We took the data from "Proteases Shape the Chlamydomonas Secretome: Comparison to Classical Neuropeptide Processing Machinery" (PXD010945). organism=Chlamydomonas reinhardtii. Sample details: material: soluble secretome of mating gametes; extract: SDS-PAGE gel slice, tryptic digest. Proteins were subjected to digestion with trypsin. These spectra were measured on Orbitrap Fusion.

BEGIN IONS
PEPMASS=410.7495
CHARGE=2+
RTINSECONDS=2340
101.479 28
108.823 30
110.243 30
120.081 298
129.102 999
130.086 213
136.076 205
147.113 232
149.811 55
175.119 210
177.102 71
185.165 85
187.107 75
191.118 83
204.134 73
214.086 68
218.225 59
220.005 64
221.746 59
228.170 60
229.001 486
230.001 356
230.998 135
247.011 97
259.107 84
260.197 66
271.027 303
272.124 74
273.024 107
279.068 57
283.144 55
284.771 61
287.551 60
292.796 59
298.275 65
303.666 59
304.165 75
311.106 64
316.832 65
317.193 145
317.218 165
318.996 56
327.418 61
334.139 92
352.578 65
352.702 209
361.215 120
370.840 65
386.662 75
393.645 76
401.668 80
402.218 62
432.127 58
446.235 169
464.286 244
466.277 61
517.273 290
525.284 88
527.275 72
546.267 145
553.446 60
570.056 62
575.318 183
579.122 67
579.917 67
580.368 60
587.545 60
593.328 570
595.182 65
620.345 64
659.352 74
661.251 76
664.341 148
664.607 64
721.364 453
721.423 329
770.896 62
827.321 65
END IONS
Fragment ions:
129.10  y1-H2O+
593.33  y5+
721.42  y6+
120.08  immonium F
464.29  y4+
147.11  y1+
130.09  y1-NH3+
352.70  y6-NH3++
575.32  y5-H2O+
317.22  y3+
361.22  y6++
334.14  int(EFG)
260.20  y2+
228.17  b2+
Ranked matches: {"VKEFGLK": "very strong, 99%"}
Matched intensity: 37%
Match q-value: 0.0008
From protein: Isocitrate dehydrogenase [NADP] (CHLRE_04g214500v5, A0A2K3DTT8)
Position in protein: 114-120
Organism: Chlamydomonas reinhardtii
Measured neutral mass: 819.484 Da